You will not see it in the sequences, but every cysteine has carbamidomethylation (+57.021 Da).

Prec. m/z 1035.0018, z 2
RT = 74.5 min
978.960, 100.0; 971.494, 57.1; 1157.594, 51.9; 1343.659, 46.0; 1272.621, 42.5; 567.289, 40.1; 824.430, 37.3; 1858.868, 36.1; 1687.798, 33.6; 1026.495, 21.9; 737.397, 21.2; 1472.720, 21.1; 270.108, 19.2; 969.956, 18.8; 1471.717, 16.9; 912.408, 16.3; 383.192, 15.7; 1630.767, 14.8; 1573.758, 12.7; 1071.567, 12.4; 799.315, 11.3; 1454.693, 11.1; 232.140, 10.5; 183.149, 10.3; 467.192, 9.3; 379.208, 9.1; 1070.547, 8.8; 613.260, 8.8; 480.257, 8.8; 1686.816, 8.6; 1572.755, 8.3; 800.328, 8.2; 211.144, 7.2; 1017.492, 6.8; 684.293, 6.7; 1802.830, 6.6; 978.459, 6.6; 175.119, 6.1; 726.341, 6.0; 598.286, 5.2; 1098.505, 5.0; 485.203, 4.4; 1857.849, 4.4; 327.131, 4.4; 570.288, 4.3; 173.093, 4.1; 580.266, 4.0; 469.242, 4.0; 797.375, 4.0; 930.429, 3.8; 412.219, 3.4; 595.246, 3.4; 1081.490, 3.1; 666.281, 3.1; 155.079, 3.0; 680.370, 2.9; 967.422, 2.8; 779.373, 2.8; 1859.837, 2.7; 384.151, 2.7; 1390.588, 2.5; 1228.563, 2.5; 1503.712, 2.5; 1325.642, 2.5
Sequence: LPGDGGTQADSVFSGISTFGR
Conf.: 99%
PTMs: none
Chemical formula: C89H137N25O32
Monoisotopic mass: 2067.9861 Da
Bond coverage: 17 of 20
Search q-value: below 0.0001
Species: Sordaria macrospora
Neutral mass: 2067.989 Da
Identified fragments: 971.494 -> y9, 1157.594 -> y11, 1343.659 -> y13, 1272.621 -> y12, 567.289 -> y5, 824.430 -> y8, 1858.868 -> y19, 1026.495 -> precursor-NH3²⁺, 737.397 -> y7, 1472.720 -> y14 isotope, 270.108 -> int(PGD), 969.956 -> y20-NH3²⁺, 1471.717 -> y14, 912.408 -> b10, 383.192 -> b4, 1573.758 -> y15 isotope, 1454.693 -> y14-NH3, 232.140 -> y2, 183.149 -> a2, 379.208 -> y3, 480.257 -> y4, 1686.816 -> y17, 1572.755 -> y15, 211.144 -> b2, 978.459 -> y20²⁺, 175.119 -> y1, 726.341 -> b8, 598.286 -> b7, 1098.505 -> b12, 327.131 -> int(PGDG), 570.288 -> y11-H2O²⁺, 580.266 -> b7-H2O, 797.375 -> b9, 1081.490 -> b12-NH3, 680.370 -> y6, 779.373 -> b9-H2O, 384.151 -> int(PGDGG), 1228.563 -> b13-NH3, 1325.642 -> y13-H2O

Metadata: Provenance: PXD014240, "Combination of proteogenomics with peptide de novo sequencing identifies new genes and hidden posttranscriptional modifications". The material is from Sordaria macrospora. Sample conditions: strain: R19027 (wild type); genotype: wild type; genome: PRJNA391581; material: mycelium; time: 7 days; medium: BMM liquid medium; method: trypsin digestion, pH 8. The digestion used trypsin.